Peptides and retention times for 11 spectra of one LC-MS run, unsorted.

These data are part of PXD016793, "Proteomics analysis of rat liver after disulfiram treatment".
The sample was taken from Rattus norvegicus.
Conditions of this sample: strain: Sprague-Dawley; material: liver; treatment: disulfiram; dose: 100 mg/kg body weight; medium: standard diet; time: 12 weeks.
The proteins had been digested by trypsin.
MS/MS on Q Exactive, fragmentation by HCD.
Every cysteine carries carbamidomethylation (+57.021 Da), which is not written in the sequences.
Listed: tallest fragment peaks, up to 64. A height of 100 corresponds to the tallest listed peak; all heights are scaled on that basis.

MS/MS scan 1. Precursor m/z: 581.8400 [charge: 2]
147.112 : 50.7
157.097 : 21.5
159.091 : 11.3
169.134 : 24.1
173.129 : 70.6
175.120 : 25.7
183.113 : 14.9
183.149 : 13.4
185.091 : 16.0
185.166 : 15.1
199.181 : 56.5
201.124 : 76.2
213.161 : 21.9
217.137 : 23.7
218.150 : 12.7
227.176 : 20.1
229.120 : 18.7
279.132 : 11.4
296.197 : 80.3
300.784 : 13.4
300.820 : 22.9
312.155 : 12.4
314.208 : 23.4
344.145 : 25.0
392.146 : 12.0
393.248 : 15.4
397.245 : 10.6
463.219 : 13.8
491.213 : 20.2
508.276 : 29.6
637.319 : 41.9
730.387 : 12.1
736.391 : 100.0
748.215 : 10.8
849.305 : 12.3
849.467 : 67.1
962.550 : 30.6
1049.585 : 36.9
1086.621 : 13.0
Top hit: LSLIVEDFVK
Probability correct: 99%
Assignments:
147.11 y1
393.25 y3
508.28 y4
637.32 y5
736.39 y6
849.47 y7
962.55 y8
1049.59 y9
201.12 b2
314.21 b3
183.11 b2-H2O
296.20 b3-H2O
173.13 a2
185.17 internal IV-CO
199.18 internal LI-CO
213.16 internal IV
227.18 internal LI
229.12 internal VE
344.15 internal VED
392.15 internal EDF
491.21 internal VEDF
RT (min): 129.5

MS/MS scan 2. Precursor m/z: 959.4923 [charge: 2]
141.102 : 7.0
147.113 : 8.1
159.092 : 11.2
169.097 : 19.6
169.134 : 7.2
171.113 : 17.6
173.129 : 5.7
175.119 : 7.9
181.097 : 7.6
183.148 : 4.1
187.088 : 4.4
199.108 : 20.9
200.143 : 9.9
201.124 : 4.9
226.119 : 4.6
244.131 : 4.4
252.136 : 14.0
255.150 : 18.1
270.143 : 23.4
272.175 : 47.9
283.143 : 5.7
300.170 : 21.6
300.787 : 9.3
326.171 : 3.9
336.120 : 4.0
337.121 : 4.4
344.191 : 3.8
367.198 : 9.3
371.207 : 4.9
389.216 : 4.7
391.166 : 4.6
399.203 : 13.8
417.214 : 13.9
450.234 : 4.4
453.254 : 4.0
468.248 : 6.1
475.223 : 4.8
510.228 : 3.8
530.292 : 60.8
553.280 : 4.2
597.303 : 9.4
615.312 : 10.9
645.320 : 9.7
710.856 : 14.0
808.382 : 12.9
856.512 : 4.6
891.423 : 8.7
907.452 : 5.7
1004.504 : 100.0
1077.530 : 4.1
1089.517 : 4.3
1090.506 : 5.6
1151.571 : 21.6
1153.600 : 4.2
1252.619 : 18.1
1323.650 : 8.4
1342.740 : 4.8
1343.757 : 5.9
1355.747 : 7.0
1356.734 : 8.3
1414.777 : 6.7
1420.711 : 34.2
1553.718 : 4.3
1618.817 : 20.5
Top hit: WLPTPATFPVYDPASGAK
Probability correct: 99%
Assignments:
147.11 y1
530.29 y6
645.32 y7
808.38 y8
907.45 y9
1004.50 y10
1151.57 y11
1252.62 y12
1323.65 y13
1420.71 y14
710.86 y14^2
1618.82 y16
300.17 b2
201.12 y2-NH3
344.19 y4-H2O
272.18 a2
141.10 internal PA-CO
169.10 internal PA
171.11 internal PT-CO
181.10 internal PT-H2O
199.11 internal PT
252.14 internal TPA-H2O
270.14 internal TPA
367.20 internal PTPA
417.21 internal PATF
468.25 internal PTPAT
615.31 internal PTPATF
159.09 imm W
RT (min): 133.7

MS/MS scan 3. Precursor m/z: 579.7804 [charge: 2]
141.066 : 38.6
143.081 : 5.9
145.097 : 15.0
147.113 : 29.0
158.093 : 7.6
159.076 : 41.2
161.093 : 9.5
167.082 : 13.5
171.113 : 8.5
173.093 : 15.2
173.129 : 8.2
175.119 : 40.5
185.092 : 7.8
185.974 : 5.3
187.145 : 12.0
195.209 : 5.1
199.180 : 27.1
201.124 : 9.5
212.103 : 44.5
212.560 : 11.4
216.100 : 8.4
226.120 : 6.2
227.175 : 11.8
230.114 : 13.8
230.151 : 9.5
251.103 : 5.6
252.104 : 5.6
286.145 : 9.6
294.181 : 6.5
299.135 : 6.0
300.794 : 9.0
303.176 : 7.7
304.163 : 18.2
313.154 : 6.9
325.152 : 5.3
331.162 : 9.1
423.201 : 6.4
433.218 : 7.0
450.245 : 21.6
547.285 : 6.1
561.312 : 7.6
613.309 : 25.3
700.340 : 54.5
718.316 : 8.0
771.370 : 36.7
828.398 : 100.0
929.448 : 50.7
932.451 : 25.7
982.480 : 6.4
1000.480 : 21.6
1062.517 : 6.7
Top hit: GTATGASYFQR
Probability correct: 99%
Assignments:
175.12 y1
303.18 y2
450.25 y3
613.31 y4
700.34 y5
771.37 y6
828.40 y7
929.45 y8
1000.48 y9
159.08 b2
230.11 b3
331.16 b4
158.09 y1-NH3
433.22 y3-NH3
982.48 y9-H2O
141.07 b2-H2O
212.10 b3-H2O
313.15 b4-H2O
145.10 internal TA-CO
173.09 internal TA
216.10 internal GAS
251.10 internal SY
RT (min): 53.1

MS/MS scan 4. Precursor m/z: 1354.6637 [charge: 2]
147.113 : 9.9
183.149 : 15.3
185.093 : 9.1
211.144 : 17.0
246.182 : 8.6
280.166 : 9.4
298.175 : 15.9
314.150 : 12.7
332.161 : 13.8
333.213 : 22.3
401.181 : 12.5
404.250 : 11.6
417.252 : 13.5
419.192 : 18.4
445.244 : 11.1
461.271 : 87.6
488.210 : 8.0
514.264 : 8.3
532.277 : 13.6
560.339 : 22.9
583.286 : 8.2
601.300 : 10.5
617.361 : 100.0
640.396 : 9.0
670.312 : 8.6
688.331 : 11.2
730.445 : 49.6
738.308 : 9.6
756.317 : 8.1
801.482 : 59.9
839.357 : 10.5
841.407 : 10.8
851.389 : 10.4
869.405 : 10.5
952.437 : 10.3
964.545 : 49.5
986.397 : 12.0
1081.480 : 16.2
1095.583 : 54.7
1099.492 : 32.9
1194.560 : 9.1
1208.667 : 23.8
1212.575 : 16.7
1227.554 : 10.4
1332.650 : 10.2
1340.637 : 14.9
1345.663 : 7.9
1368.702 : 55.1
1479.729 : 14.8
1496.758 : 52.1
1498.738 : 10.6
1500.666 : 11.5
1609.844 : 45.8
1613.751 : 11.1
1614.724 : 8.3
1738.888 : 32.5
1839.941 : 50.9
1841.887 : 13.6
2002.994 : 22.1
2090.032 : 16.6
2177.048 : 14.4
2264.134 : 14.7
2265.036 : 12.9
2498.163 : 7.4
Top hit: LPSFSSSYTELQCIMYALGVGASVK
Probability correct: 99%
Assignments:
147.11 y1
246.18 y2
333.21 y3
404.25 y4
461.27 y5
560.34 y6
617.36 y7
730.45 y8
801.48 y9
964.55 y10
1095.58 y11
1208.67 y12
1368.70 y13
1496.76 y14
1609.84 y15
1738.89 y16
1839.94 y17
2002.99 y18
2090.03 y19
2177.05 y20
211.14 b2
298.18 b3
445.24 b4
532.28 b5
869.41 b8
1099.49 b10
1212.58 b11
1340.64 b12
1500.67 b13
1613.75 b14
1479.73 y14-NH3
280.17 b3-H2O
514.26 b5-H2O
601.30 b6-H2O
688.33 b7-H2O
851.39 b8-H2O
952.44 b9-H2O
1081.48 b10-H2O
1194.56 b11-H2O
183.15 a2
417.25 a4
841.41 a8
1345.66 precursor-H2O^2
185.09 internal PS
314.15 internal PSF-H2O
332.16 internal PSF
419.19 internal PSFS
RT (min): 136.3

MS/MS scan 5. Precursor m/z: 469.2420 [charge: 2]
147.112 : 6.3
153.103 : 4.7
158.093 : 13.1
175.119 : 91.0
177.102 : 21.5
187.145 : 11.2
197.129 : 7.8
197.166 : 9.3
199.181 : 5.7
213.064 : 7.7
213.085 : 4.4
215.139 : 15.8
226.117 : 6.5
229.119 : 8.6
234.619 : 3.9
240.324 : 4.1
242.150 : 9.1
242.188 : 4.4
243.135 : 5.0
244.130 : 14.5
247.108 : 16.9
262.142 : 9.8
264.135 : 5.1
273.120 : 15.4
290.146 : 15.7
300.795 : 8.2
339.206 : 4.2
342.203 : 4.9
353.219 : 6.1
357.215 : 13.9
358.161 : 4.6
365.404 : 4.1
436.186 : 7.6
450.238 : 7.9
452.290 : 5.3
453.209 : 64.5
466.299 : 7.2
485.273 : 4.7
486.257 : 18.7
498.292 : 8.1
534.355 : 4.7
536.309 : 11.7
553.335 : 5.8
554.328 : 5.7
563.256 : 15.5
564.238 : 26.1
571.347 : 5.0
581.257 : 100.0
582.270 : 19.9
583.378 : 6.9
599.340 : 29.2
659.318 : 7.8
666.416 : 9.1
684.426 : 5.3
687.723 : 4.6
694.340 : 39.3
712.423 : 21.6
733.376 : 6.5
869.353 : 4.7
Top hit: DLKQYDR
Probability correct: 98%
Assignments:
175.12 y1
290.15 y2
453.21 y3
229.12 b2
357.22 b3
485.27 b4
158.09 y1-NH3
273.12 y2-NH3
436.19 y3-NH3
563.26 y4-H2O
564.24 y4-NH3
339.21 b3-H2O
242.19 internal LK
RT (min): 93.0

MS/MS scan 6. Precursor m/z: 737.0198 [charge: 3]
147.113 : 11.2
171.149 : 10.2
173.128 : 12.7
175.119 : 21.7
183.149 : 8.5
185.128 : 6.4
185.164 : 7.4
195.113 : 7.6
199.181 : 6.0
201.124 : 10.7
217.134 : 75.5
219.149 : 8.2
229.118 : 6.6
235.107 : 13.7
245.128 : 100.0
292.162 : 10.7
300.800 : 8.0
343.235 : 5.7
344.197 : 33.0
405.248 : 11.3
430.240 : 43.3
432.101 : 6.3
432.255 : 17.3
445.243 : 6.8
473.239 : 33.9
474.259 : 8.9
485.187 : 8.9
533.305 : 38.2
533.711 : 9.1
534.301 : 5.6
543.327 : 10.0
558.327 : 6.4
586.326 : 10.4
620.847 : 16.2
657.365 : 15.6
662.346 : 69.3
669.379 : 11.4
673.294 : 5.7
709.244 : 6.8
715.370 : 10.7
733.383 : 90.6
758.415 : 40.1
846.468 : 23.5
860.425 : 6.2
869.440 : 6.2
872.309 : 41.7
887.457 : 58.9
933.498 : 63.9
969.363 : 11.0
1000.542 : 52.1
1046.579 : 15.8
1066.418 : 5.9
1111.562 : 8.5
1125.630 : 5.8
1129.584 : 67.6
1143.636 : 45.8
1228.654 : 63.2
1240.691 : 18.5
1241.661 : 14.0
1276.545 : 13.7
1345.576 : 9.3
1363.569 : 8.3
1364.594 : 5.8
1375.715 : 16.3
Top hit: YKECCMPPPLSLAETSAVR
Probability correct: 99%
Assignments:
175.12 y1
432.26 y4
533.31 y5
662.35 y6
733.38 y7
846.47 y8
933.50 y9
1046.58 y10
1143.64 y11
1240.69 y12
620.85 y12^2
669.38 y13^2
292.16 b2
872.31 b6
969.36 b7
485.19 b7^2
1066.42 b8
533.71 b8^2
1276.55 b10
1363.57 b11
715.37 y7-H2O
1125.63 y11-H2O
1345.58 b11-H2O
673.29 b11-H2O^2
173.13 internal LS-CO
185.13 internal LA
195.11 internal PP
201.12 internal LS
405.25 internal PPPL
Probably co-isolated: PFVELETNLPASR, 2+, precursor 736.89. Ions: b2 245.13, b3 344.20, y4 430.24, b4 473.24, y5 543.33, b5 586.33, y6 657.37, y7 758.42, y8 887.46, y9 1000.54, y10 1129.58, y11 1228.65, y12 1375.72
RT (min): 104.6

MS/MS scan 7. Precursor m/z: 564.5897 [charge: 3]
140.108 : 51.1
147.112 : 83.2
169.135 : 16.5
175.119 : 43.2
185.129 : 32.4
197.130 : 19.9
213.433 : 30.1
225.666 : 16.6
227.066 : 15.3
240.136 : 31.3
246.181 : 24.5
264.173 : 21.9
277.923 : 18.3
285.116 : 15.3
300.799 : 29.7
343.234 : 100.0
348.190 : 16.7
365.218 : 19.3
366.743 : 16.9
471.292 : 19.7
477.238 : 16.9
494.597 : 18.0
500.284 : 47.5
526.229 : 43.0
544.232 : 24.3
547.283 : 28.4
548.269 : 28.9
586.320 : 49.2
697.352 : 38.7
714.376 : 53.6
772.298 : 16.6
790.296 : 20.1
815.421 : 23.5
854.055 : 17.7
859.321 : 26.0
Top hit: EKGNDMDSTQDQPVK
Probability correct: 99%
Assignments:
147.11 y1
246.18 y2
343.23 y3
471.29 y4
586.32 y5
714.38 y6
815.42 y7
544.23 b5
790.30 b7
697.35 y6-NH3
240.14 b2-H2O
526.23 b5-H2O
772.30 b7-H2O
859.32 b8-H2O
RT (min): 30.2

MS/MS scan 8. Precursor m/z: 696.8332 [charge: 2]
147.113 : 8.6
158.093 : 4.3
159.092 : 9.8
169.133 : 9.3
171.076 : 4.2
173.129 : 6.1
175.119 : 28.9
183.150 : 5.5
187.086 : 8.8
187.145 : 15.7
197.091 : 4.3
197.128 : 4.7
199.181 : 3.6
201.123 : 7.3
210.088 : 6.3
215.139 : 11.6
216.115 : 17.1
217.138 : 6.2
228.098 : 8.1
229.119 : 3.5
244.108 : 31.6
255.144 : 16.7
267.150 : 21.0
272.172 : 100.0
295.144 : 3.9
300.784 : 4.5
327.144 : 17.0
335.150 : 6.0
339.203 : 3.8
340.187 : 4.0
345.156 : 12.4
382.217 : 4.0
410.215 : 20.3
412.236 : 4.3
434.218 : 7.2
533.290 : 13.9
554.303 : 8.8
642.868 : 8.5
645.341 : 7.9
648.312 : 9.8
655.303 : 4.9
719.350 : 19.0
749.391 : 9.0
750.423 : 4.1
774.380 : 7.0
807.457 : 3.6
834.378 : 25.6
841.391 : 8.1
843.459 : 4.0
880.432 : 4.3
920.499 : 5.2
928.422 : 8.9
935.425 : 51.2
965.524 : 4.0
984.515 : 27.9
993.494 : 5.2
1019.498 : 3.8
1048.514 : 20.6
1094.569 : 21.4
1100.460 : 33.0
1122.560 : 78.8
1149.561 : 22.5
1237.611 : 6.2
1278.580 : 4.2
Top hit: GWTLTDADVVCR
Probability correct: 99%
Assignments:
175.12 y1
335.15 y2
434.22 y3
533.29 y4
648.31 y5
719.35 y6
834.38 y7
935.43 y8
1048.51 y9
1149.56 y10
244.11 b2
345.16 b3
158.09 y1-NH3
327.14 b3-H2O
216.12 a2
159.09 imm W
RT (min): 98.9

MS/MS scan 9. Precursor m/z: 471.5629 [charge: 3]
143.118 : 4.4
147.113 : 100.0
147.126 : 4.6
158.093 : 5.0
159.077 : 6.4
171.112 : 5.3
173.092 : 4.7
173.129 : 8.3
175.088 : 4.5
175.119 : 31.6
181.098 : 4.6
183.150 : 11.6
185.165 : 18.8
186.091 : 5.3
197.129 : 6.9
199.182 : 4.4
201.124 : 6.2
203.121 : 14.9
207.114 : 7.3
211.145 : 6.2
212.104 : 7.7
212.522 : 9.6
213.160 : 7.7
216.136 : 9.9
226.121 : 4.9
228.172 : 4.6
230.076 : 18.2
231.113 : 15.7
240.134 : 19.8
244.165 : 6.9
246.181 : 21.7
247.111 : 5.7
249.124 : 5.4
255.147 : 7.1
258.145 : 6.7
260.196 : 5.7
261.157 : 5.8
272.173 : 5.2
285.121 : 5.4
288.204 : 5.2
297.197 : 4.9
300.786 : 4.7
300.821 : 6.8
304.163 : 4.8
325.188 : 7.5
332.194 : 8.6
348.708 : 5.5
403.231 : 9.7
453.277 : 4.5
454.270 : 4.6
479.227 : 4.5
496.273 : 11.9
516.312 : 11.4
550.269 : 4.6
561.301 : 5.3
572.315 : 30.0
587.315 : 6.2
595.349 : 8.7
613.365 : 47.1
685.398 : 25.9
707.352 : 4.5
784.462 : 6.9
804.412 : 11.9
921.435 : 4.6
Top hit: EFSKLEEAM[Oxidation]ANK
Probability correct: 99%
Assignments:
147.11 y1
261.16 y2
332.19 y3
479.23 y4
550.27 y5
921.44 y8
587.32 b5-H2O
249.12 a2
RT (min): 45.9

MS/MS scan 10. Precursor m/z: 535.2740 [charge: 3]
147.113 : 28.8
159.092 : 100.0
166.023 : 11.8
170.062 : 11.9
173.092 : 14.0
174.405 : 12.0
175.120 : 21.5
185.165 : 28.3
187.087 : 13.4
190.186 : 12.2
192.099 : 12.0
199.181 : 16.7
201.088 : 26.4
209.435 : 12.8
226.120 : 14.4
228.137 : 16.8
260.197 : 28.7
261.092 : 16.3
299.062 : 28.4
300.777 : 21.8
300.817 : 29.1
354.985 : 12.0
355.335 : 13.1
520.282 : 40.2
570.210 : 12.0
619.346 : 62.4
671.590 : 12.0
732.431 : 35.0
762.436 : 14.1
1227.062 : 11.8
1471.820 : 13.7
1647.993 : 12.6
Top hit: VQEEAEWLVMELK
Probability correct: 99%
Assignments:
147.11 y1
260.20 y2
520.28 y4
619.35 y5
732.43 y6
228.14 b2
173.09 internal EA-CO
201.09 internal EA
261.09 internal ME
159.09 imm W
RT (min): 131.0

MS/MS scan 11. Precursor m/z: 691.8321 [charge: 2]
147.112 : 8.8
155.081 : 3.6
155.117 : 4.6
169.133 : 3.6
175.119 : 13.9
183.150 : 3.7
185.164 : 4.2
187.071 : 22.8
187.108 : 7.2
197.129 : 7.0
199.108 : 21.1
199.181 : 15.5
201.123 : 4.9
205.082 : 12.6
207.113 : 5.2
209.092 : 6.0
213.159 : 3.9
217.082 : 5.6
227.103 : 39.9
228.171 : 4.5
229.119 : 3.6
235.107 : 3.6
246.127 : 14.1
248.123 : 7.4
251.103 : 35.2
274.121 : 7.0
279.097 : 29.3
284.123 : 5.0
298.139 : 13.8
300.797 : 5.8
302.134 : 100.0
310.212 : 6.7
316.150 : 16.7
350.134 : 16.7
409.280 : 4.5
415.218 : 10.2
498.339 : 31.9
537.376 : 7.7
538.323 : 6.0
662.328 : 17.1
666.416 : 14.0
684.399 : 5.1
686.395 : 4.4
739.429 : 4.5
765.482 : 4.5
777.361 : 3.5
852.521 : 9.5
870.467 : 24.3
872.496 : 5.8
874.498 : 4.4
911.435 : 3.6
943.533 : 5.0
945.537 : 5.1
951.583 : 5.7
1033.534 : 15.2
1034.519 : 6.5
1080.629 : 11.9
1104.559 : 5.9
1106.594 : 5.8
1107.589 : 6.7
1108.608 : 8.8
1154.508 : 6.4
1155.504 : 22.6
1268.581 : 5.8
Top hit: DYAYGEADPLIR
Probability correct: 99%
Assignments:
175.12 y1
498.34 y4
684.40 y6
870.47 y8
1033.53 y9
1104.56 y10
279.10 b2
350.13 b3
251.10 a2
284.12 internal ADP
RT (min): 92.2